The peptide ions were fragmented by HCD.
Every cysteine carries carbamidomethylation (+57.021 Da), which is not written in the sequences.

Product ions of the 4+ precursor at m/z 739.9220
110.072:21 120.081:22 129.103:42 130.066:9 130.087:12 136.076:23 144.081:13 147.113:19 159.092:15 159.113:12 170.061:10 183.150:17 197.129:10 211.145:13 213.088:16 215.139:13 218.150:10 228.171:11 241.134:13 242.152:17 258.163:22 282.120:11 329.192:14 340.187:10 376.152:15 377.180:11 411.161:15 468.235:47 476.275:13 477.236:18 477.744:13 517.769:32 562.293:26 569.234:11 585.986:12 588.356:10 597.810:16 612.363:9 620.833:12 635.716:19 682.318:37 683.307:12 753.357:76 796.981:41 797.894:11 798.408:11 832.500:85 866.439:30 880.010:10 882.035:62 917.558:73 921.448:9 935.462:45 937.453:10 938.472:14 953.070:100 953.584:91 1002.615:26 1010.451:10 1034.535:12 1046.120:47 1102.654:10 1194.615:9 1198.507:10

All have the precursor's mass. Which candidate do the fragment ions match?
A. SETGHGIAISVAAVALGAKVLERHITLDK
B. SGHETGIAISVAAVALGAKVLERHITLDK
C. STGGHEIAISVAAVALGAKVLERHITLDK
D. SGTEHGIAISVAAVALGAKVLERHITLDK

B, sequence SGHETGIAISVAAVALGAKVLERHITLDK. Per candidate, the matched b and y ions number 22 for A, 24 for B, 22 for C and 22 for D.

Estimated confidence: high, 99%
Ion assignments: 147.113 is y1+ | 476.275 is y4+ | 612.363 is y10++ | 796.981 is y14++ | 832.500 is y15++ | 882.035 is y16++ | 588.356 is y16+++ | 917.558 is y17++ | 953.070 is y18++ | 635.716 is y18+++ | 1002.615 is y19++ | 1046.120 is y20++ | 1102.654 is y21++ | 282.120 is b3+ | 411.161 is b4+ | 569.234 is b6+ | 682.318 is b7+ | 753.357 is b8+ | 377.180 is b8++ | 866.439 is b9+ | 477.236 is b10++ | 562.293 is b12++ | 1194.615 is b13+ | 597.810 is b13++ | 129.103 is y1-H2O+ | 130.087 is y1-NH3+ | 935.462 is b10-H2O+ | 468.235 is b10-H2O++ | 1034.535 is b11-H2O+ | 517.769 is b11-H2O++ | 197.129 is int(IT-H2O) | 215.139 is int(IT) | 228.171 is int(KV) | 242.152 is int(GIA) | 110.072 is imm H